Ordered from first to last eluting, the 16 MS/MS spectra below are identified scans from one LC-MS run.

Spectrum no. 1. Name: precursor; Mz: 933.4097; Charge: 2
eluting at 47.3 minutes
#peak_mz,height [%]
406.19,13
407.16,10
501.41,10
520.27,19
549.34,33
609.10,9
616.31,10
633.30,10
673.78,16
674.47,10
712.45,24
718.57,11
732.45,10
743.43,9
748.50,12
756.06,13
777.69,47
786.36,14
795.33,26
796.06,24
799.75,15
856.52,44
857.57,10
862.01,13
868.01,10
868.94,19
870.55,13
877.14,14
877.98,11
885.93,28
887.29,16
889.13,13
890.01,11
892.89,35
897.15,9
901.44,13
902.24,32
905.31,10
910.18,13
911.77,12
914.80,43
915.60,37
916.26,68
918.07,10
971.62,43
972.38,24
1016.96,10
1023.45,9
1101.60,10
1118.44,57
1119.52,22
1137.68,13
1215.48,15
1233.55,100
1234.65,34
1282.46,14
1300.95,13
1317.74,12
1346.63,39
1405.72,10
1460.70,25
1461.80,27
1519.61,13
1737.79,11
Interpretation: IYENLDM(+15.99)DGSYSDSIK
Certainty: confident
Modified residues: oxidation on M7
Cleavages seen: 11 of 15
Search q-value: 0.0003
Matched peaks:
b3	406.19
b4	520.27
y5	549.34
b5-NH3	616.31
b5	633.30
y12(2+)	673.78
y6	712.45
b6	748.50
y14(2+)	795.33
y8	856.52
y8 M+1	857.57
y15(2+)	877.14
y9	971.62
y10	1118.44
y10 M+1	1119.52
y11	1233.55
y11 M+1	1234.65
y12	1346.63
y13	1460.70
y13 M+1	1461.80
b13	1519.61

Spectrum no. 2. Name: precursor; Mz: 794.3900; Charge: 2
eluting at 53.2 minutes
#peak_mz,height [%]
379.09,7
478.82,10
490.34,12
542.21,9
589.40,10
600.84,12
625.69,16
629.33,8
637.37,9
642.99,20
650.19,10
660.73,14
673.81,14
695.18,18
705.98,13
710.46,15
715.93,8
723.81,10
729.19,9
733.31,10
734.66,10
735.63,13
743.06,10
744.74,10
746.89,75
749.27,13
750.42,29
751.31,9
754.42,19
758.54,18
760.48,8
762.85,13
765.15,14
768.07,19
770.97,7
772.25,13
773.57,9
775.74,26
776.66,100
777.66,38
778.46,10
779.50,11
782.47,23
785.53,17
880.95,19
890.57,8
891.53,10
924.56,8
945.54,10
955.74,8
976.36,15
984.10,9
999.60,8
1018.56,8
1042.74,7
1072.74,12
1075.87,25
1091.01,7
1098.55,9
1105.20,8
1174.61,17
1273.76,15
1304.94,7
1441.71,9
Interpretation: NAEVVVEEEVDLDK
Certainty: probable
Modified residues: none
Cleavages seen: 6 of 13
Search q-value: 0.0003
Matched peaks:
y4	490.34
y5	589.40
y11(2+)	637.37
p-H2O(2+)	785.53
y8	976.36
b9	999.60
b10	1098.55
y10	1174.61
y11	1273.76
b13	1441.71

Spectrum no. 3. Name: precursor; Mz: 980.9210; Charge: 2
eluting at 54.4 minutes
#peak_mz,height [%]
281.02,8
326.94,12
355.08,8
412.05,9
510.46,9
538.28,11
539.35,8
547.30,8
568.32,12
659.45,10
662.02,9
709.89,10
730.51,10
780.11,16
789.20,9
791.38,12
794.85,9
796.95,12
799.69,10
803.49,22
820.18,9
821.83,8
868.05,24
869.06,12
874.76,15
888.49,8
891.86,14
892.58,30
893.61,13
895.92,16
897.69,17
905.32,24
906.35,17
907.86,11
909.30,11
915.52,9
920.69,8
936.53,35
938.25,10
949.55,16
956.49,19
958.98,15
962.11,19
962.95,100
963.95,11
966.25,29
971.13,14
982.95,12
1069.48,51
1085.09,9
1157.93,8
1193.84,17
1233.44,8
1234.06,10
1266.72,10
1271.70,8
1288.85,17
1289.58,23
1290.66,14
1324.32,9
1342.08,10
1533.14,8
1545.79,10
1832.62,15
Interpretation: GEGDAELGYISDDAEYEK
Certainty: probable
Modified residues: none
Cleavages seen: 4 of 17
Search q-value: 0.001
Matched peaks:
b5-H2O	412.05
y4	568.32
b9	892.58
b9 M+1	893.61
y8	956.49
y9	1069.48
y11-H2O	1271.70
y11	1289.58
y11 M+1	1290.66

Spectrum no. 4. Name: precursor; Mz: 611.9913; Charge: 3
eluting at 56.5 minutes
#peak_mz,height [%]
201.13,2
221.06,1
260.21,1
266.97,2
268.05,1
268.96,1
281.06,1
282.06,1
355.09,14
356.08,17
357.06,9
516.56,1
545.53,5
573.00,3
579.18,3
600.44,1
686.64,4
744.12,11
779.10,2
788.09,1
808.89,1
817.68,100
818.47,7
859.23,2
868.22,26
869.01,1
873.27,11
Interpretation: VTFDQVIAVNDDKELK
Certainty: probable
Modified residues: none
Cleavages seen: 5 of 15
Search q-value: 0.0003
Matched peaks:
b2	201.13
y14(3+)	545.53
y10(2+)	573.00
y15(3+)	579.18
y12(2+)	686.64
y13(2+)	744.12
y14(2+)	817.68
y15-H2O(2+)	859.23
y15(2+)	868.22

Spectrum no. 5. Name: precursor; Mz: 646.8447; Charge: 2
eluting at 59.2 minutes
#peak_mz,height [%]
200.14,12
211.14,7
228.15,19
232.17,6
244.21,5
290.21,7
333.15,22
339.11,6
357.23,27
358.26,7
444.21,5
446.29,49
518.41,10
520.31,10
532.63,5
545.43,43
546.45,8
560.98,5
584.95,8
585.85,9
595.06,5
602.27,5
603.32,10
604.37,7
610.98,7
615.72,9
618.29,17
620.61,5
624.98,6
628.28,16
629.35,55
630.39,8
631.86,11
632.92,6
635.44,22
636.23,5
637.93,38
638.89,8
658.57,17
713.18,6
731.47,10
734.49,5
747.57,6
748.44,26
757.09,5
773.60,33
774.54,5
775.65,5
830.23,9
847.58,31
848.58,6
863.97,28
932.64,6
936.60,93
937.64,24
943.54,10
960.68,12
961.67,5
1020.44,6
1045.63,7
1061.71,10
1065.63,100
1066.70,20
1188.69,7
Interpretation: NLEYDIVITGR
Certainty: confident
Modified residues: none
Cleavages seen: 8 of 10
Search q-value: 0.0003
Matched peaks:
a2	200.14
b2-NH3	211.14
b2	228.15
y2	232.17
y3	333.15
b3-H2O	339.11
b3	357.23
b3 M+1	358.26
y4	446.29
b4	520.31
y5	545.43
y5 M+1	546.45
b5-NH3	618.29
b5	635.44
p-H2O(2+)	637.93
y6	658.57
b6-NH3	731.47
b6	748.44
y7	773.60
y7 M+1	774.54
b7	847.58
b7 M+1	848.58
a8	932.64
y8	936.60
y8 M+1	937.64
b8-NH3	943.54
b8	960.68
b8 M+1	961.67
b9	1061.71
y9	1065.63
y9 M+1	1066.70

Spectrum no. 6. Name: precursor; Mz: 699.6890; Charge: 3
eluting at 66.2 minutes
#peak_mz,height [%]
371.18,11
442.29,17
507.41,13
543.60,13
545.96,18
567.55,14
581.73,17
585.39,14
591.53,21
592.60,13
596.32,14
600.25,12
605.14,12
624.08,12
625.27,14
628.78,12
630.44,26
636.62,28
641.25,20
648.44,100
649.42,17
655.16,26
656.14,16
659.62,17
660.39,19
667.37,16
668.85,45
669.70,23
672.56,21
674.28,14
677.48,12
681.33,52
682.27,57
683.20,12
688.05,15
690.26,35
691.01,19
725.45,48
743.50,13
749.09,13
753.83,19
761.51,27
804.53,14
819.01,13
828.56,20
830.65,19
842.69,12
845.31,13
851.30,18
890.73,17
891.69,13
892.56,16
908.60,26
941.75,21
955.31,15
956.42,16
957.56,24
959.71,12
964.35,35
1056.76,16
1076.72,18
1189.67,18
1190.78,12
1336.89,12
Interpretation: AVQEAHPDIDIFIGTVDEK
Certainty: confident
Modified residues: none
Cleavages seen: 7 of 18
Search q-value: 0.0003
Matched peaks:
y5	591.53
y6-H2O	630.44
y6	648.44
y6 M+1	649.42
b12(2+)	668.85
b13(2+)	725.45
y7-H2O	743.50
y7	761.51
b15(2+)	804.53
y8	908.60
y17(2+)	964.35
b10	1076.72
b11	1189.67
b11 M+1	1190.78
b12	1336.89

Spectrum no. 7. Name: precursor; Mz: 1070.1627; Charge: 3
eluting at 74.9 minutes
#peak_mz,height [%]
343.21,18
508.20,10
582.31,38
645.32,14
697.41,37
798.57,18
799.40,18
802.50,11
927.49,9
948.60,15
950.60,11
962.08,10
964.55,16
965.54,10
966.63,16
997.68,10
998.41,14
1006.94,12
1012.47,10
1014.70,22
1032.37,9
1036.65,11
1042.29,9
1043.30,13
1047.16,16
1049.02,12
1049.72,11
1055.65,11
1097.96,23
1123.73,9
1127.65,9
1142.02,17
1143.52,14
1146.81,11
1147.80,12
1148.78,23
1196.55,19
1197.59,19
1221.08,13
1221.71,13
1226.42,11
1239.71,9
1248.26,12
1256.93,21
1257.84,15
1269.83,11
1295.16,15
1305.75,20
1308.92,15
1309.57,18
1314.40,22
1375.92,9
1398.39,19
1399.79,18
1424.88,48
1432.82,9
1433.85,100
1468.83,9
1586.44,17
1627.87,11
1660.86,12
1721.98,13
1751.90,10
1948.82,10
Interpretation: AFEGTDFAQLDGM(+15.99)LDGPSAAAISETDPAAPAR
Certainty: probable
Modified residues: oxidation on M13
Cleavages seen: 12 of 31
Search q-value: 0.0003
Matched peaks:
y3	343.21
y6	582.31
y7	697.41
y8	798.57
y9	927.49
y10	1014.70
b22(2+)	1097.96
y11	1127.65
y25(2+)	1221.08
b25(2+)	1256.93
y13	1269.83
b26(2+)	1314.40
b28(2+)	1398.39
b13	1399.79
b29-H2O(2+)	1424.88
b29(2+)	1433.85
b15	1627.87

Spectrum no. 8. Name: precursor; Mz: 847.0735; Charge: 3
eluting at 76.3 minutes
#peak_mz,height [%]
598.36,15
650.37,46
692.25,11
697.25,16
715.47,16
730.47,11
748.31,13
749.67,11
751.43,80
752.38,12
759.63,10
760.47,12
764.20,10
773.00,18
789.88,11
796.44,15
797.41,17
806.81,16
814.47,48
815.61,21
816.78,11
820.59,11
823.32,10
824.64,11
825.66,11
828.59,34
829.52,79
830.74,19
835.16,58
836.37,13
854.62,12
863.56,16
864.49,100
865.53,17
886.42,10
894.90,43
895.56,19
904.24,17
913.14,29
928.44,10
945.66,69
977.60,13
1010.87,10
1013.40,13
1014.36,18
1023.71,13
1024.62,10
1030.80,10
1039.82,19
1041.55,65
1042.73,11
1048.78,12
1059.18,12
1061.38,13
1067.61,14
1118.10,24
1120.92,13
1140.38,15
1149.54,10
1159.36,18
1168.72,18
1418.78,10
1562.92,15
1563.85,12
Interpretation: EINSGDVVNIDFDSGIITDETTGK
Certainty: confident
Modified residues: none
Cleavages seen: 13 of 23
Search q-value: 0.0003
Matched peaks:
b6-H2O	598.36
y6	650.37
b7	715.47
y7	751.43
y7 M+1	752.38
b15-H2O(2+)	773.00
b8-H2O	796.44
b8-NH3 or y15-H2O(2+)	797.41
b8	814.47
b8 M+1	815.61
b16-H2O(2+)	829.52
y16(2+)	863.56
y8	864.49
y8 M+1	865.53
b17(2+)	894.90
y17(2+)	913.14
b9	928.44
b18(2+)	945.66
y9	977.60
b10	1041.55
b10 M+1	1042.73
y20(2+)	1048.78
b20(2+)	1067.61
b21(2+)	1118.10
b22(2+)	1168.72
b13	1418.78

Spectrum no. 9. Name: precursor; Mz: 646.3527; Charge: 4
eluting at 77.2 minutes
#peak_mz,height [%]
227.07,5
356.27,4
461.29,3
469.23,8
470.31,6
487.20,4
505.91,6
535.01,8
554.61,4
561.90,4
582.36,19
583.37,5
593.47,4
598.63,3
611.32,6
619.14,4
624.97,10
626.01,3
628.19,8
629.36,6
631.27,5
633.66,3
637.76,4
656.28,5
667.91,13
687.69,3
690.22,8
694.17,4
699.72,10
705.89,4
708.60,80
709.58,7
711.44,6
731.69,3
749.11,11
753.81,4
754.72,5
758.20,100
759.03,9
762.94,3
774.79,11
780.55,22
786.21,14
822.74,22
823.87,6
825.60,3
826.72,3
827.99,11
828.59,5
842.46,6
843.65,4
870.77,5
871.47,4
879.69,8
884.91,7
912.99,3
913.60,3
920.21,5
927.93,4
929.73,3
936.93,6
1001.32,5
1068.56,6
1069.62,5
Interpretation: IIELIENNEVETQEQLADLLKK
Certainty: confident
Modified residues: none
Cleavages seen: 10 of 21
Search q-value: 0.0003
Matched peaks:
b2	227.07
b3	356.27
b4	469.23
b9(2+)	535.01
b5	582.36
b5 M+1	583.37
y16(3+)	624.97
y17(3+)	667.91
y12(2+)	708.60
b6	711.44
y13-H2O(2+)	749.11
y13(2+)	758.20
y20(3+)	786.21
y14(2+)	822.74
b7	825.60
b14(2+)	827.99
y15(2+)	879.69
b9	1068.56
b9 M+1	1069.62

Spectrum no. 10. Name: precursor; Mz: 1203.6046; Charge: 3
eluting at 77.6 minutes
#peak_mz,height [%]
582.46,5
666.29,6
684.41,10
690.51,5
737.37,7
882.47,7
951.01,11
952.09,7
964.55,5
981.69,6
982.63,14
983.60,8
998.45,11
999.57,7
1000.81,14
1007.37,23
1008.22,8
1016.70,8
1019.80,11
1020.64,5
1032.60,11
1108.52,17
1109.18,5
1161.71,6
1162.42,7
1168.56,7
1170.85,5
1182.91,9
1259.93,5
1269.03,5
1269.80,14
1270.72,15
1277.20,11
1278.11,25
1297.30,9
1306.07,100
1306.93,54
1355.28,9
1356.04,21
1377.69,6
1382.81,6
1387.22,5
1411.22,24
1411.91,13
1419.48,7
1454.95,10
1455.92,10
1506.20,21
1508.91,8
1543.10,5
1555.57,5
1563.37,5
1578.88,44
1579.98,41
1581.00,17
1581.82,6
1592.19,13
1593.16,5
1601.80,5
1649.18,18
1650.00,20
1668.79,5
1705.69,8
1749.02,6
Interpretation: QAIDGDTAQVGPQISEHLGIPVISYAEEISVDEK
Certainty: probable
Modified residues: none
Cleavages seen: 15 of 33
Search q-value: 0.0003
Matched peaks:
b6-H2O	582.46
b7-NH3	684.41
y6	690.51
b9-H2O	882.47
b10-H2O	981.69
b10-NH3	982.63
b10-NH3 M+1	983.60
b20-H2O(2+)	1007.37
y9	1019.80
y9 M+1	1020.64
y20(2+)	1108.52
b23(2+)	1170.85
y10	1182.91
y11	1269.80
y11 M+1	1270.72
y23(2+)	1277.20
y24(2+)	1306.07
y25(2+)	1355.28
y12	1382.81
y26(2+)	1419.48
y27(2+)	1454.95
y14	1578.88
y14 M+1	1579.98
y31(2+)	1649.18
y32(2+)	1705.69
y16	1749.02

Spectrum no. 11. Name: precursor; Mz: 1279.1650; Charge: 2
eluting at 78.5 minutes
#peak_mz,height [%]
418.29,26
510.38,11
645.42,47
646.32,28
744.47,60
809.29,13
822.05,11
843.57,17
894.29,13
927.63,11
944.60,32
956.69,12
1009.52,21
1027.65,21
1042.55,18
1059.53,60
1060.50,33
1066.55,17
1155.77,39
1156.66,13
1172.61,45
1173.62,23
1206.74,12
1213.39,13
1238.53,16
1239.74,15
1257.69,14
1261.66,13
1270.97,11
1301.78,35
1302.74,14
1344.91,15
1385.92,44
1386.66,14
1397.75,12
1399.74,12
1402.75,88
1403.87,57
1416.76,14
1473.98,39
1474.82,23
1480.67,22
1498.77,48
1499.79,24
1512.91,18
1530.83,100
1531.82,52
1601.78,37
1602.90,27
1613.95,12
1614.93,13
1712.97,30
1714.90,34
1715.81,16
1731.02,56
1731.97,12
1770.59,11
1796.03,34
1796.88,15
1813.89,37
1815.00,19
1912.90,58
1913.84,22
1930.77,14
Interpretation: VVEALDSIEAGATEIDTVVNIGDVK
Certainty: confident
Modified residues: none
Cleavages seen: 13 of 24
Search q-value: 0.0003
Matched peaks:
y4	418.29
y6	645.42
y7	744.47
b8-H2O	809.29
y8	843.57
y9-NH3	927.63
y9	944.60
b9	956.69
b10-H2O	1009.52
b10	1027.65
y10-NH3	1042.55
y10	1059.53
y10 M+1	1060.50
b11-H2O	1066.55
b12	1155.77
b12 M+1	1156.66
y11	1172.61
y11 M+1	1173.62
b13-H2O	1238.53
y12	1301.78
y12 M+1	1302.74
b14	1385.92
y13	1402.75
y13 M+1	1403.87
y14	1473.98
y14 M+1	1474.82
b15-H2O	1480.67
b15	1498.77
b15 M+1	1499.79
y15-H2O	1512.91
y15	1530.83
y15 M+1	1531.82
y16	1601.78
y16 M+1	1602.90
b16	1613.95
b16 M+1	1614.93
y17-H2O	1712.97
b17	1714.90
b17 M+1	1715.81
y17	1731.02
y17 M+1	1731.97
b18-H2O	1796.03
b18-H2O M+1	1796.88
b18	1813.89
b18 M+1	1815.00
b19	1912.90
b19 M+1	1913.84

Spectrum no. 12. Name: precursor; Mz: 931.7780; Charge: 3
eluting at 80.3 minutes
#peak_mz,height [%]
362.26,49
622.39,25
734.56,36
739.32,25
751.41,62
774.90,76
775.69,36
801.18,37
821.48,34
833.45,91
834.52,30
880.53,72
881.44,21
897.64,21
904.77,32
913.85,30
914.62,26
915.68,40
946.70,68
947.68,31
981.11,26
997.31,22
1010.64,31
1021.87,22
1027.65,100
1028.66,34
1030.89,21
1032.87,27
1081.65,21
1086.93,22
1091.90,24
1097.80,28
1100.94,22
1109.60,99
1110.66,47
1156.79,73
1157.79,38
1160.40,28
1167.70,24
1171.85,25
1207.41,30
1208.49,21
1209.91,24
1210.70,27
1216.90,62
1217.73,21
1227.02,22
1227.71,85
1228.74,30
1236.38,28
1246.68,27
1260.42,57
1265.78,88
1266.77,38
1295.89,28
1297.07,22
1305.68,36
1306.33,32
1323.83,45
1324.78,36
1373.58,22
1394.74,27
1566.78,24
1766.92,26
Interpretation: AIGVDDYVIYGVETAAEFEEM(+15.99)LSQK
Certainty: confident
Modified residues: oxidation on M21
Cleavages seen: 16 of 24
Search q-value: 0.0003
Matched peaks:
y3	362.26
y5	622.39
b7	734.56
y6	751.41
b8	833.45
b8 M+1	834.52
y7	880.53
y7 M+1	881.44
b9	946.70
b9 M+1	947.68
y17(2+)	981.11
y18-H2O(2+) or b19(2+)	1021.87
y8	1027.65
y8 M+1	1028.66
y18(2+)	1030.89
a10	1081.65
b20(2+)	1086.93
b10	1109.60
b10 M+1	1110.66
y9	1156.79
y9 M+1	1157.79
b21(2+)	1160.40
y10-NH3	1210.70
b22(2+)	1216.90
y21(2+)	1227.02
y10	1227.71
y10 M+1	1228.74
b23(2+)	1260.42
b12	1265.78
b12 M+1	1266.77
b13	1394.74
b15	1566.78
b17	1766.92

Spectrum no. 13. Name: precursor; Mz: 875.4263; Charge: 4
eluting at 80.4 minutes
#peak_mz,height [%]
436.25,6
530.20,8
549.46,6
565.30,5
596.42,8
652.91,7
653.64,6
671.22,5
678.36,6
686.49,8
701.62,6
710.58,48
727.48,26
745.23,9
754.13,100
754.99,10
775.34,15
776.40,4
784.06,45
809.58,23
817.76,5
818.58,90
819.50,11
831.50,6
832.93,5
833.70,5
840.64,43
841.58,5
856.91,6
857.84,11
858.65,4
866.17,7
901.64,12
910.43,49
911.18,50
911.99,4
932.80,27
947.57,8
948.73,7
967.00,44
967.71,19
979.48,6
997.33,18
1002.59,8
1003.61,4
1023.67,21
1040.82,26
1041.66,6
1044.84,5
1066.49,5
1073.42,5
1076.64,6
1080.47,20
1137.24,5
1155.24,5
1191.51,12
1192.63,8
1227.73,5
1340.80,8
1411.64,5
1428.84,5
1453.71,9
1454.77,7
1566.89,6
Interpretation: SSEFNLGTEDFILLLALESDIDENFHIDSSK
Certainty: confident
Modified residues: none
Cleavages seen: 17 of 30
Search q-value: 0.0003
Matched peaks:
y4	436.25
y5	549.46
b5	565.30
y10(2+)	596.42
y11(2+)	652.91
b6	678.36
y6	686.49
y12(2+)	710.58
b13(2+)	727.48
y13(2+)	754.13
b14(2+)	784.06
y14(2+)	818.58
b15-H2O(2+)	831.50
b15(2+)	840.64
y16-H2O(2+)	901.64
y16(2+)	910.43
b17(2+)	932.80
y17(2+)	967.00
b18(2+)	997.33
y18(2+)	1023.67
b19(2+)	1040.82
y9	1076.64
b10	1080.47
y10	1191.51
y10 M+1	1192.63
b11	1227.73
b12	1340.80
b13	1453.71
b13 M+1	1454.77
b14	1566.89

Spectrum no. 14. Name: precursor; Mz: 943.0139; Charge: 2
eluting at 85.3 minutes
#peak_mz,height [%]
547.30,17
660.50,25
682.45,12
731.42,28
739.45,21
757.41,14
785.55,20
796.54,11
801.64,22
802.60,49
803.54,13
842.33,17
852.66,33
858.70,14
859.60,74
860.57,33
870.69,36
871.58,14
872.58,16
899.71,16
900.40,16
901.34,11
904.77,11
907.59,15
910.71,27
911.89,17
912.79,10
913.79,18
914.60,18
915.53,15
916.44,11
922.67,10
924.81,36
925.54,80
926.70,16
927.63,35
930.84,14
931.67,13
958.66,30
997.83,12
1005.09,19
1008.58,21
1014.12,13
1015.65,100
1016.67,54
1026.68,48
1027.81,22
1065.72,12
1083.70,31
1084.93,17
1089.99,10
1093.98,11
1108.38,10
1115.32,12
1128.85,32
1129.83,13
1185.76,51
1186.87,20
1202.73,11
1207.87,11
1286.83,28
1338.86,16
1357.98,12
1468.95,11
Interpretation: DVSIIATGIGVGAALEAAEK
Certainty: confident
Modified residues: none
Cleavages seen: 11 of 19
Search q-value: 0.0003
Matched peaks:
y5	547.30
y6	660.50
b7-H2O	682.45
y7	731.42
b8-H2O	739.45
b8	757.41
y8-NH3	785.55
y8	802.60
y8 M+1	803.54
b9-H2O	852.66
y9	859.60
y9 M+1	860.57
b9	870.69
b9 M+1	871.58
b10	927.63
y10	958.66
y11	1015.65
y11 M+1	1016.67
b11	1026.68
b11 M+1	1027.81
b12-H2O	1065.72
b12	1083.70
y12	1128.85
y12 M+1	1129.83
y13	1185.76
y13 M+1	1186.87
b14-H2O	1207.87
y14	1286.83
b15	1338.86
y15	1357.98

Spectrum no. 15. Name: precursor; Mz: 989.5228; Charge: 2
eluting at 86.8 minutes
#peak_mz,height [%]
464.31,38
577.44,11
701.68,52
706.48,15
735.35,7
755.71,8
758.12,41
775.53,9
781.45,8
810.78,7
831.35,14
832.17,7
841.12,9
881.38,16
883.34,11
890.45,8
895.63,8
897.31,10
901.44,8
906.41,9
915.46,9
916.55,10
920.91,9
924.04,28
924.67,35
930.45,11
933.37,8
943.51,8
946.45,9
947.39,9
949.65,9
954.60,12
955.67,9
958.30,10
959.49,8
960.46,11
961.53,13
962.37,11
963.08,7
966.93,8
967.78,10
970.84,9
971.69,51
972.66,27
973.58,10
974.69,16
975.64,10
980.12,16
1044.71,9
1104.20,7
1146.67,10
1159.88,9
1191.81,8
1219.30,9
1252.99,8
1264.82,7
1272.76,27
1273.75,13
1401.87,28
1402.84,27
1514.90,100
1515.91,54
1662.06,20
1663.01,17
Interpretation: AVVTLTEDSKDIEIFQGL
Certainty: confident
Modified residues: none
Cleavages seen: 7 of 17
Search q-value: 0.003
Matched peaks:
y4	464.31
y5	577.44
b13(2+)	701.68
y6	706.48
b14(2+)	758.12
b9	916.55
b17(2+)	924.04
b10 or y9-H2O	1044.71
y11	1264.82
b12	1272.76
b12 M+1	1273.75
b13	1401.87
b13 M+1	1402.84
b14	1514.90
b14 M+1	1515.91
b15	1662.06
b15 M+1	1663.01

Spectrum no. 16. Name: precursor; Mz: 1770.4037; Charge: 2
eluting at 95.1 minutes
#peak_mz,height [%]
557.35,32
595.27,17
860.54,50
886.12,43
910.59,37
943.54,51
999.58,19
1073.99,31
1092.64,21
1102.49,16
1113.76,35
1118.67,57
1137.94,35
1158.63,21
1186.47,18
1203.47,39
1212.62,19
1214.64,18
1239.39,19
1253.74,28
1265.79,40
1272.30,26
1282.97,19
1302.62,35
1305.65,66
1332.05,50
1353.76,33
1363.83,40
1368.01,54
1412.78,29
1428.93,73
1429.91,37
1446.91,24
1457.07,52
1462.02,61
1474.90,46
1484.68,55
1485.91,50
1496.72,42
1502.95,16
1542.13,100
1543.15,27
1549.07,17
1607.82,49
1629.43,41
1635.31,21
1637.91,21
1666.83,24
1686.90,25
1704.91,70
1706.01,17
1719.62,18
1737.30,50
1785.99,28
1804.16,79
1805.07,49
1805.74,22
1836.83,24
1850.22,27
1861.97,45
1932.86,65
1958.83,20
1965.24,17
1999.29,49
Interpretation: AVFESTINVYELLGAEVYLYFDLEGFPITAR
Certainty: probable
Modified residues: none
Cleavages seen: 9 of 30
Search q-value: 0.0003
Matched peaks:
y5	557.35
b9-H2O	943.54
y10	1118.67
b11	1253.74
y11	1265.79
y12	1428.93
y12 M+1	1429.91
b13-H2O	1462.02
y13	1542.13
y13 M+1	1543.15
b15	1607.82
y14-H2O	1686.90
y14	1704.91
y14 M+1	1706.01
y15-H2O	1785.99
y15	1804.16
y15 M+1	1805.07
y16	1932.86
b18	1999.29

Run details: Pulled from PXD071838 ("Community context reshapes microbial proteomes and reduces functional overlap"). Seven gut bacterial species were grown in YCFA medium with wheat straw fiber or fructose as single cultures, pairwise cultures and four-member consortia to test how community partners reshape each species' proteome. Cell pellets and culture supernatants were profiled by GeLC-MS/MS or fractionated shotgun proteomics. Proteolysis: trypsin. The data were collected using CID fragmentation. The fragment scans are low resolution (about ±0.5 m/z).